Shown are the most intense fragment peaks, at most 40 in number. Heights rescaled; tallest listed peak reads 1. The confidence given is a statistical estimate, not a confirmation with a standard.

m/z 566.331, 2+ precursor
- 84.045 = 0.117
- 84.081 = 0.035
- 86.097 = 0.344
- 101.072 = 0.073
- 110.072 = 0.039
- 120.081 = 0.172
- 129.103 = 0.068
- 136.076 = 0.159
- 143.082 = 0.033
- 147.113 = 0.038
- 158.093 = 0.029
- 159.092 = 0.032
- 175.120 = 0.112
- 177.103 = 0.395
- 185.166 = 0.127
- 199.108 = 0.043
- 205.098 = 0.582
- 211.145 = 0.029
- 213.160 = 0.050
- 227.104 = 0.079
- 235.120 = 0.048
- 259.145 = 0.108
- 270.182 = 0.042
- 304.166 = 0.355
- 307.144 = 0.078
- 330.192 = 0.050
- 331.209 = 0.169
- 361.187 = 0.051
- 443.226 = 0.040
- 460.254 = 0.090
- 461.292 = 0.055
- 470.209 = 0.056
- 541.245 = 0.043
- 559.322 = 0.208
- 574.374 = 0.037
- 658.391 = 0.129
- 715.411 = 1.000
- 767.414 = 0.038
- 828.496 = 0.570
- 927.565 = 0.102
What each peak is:
mz,ion
84.045,Imm-E-H2O
86.097,Imm-L/I
120.081,Imm-F
158.093,y1-NH3
175.120,y1
177.103,a2
185.166,int VI-CO
205.098,b2
213.160,int VI
270.182,int VIG
304.166,b3
331.209,y3
443.226,y4-NH3
460.254,y4
559.322,y5
658.391,y6
715.411,y7
828.496,y8
927.565,y9
Interpretation: GFVIGVVEGVR
Estimated probability: 99%
Modifications: none; Theoretical neutral mass: 1130.6448 Da; Explained intensity: 80%; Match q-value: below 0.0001; Protein: DNA replication complex GINS protein PSF2 (PSF2, Q4IC11); Organism: Gibberella zeae; Neutral mass: 1130.647 Da
Likely co-fragmented peptide: HPLLIQPELIAYC(cam)K [z=3] - y1 147.113, b2 235.120, y2 307.144, b4 461.292, y3 470.209, y4 541.245, b5 574.374, y6 767.414

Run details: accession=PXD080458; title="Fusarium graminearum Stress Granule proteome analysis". The sample under study is from Fusarium graminearum. Sample conditions: extract: stress granule-enriched fraction. Peptides were generated by digestion with trypsin. Mass spectrometer used: Q Exactive.